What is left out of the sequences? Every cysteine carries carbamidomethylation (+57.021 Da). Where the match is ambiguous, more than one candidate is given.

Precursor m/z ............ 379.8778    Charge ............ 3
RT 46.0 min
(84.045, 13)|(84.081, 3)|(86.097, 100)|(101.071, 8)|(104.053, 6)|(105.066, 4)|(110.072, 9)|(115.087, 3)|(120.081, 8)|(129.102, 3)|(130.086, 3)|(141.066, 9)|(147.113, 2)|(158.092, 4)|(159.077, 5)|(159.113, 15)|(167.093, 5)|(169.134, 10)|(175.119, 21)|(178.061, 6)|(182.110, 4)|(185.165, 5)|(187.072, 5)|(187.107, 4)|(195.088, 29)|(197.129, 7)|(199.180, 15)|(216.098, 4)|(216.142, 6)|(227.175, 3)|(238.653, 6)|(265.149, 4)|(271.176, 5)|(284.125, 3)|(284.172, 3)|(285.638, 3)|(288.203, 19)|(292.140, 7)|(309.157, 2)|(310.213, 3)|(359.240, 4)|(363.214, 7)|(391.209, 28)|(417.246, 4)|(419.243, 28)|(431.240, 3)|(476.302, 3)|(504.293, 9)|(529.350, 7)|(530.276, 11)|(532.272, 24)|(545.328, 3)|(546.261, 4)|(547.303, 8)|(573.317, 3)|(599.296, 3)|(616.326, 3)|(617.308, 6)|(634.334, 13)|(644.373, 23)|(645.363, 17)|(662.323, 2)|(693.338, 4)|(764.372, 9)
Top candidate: GHPVISQMLR
Est. probability: 99%
Modified residues: none | Calculated mass: 1136.6124 Da | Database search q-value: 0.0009 | Measured neutral mass: 1136.612 Da | Residues whose order the peaks leave open: G1-H2
Assignments: 84.045: immonium Q-NH3 | 86.097: immonium L/I | 101.071: immonium Q | 104.053: immonium M | 110.072: immonium H | 158.092: y1-NH3+ | 167.093: a2+ | 169.134: int. PV-CO | 175.119: y1+ | 195.088: b2+ | 197.129: int. PV | 216.098: int. SQ | 271.176: y2-NH3+ | 288.203: y2+ | 292.140: b3+ | 309.157: y5-NH3++ | 310.213: int. PVI | 363.214: a4+ | 391.209: b4+ | 419.243: y3+ | 504.293: b5+ | 530.276: y4-NH3+ | 547.303: y4+ | 573.317: b6-H2O+ | 616.326: y5-H2O+ | 617.308: y5-NH3+ | 634.334: y5+

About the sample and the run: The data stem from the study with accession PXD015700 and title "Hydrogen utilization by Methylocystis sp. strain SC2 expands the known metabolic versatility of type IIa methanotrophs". organism=Methylocystis hydrogenophila. Experimental condition: strain: SC2; material: cells. Digestion of the proteins employed trypsin. Acquisition was done on Q Exactive.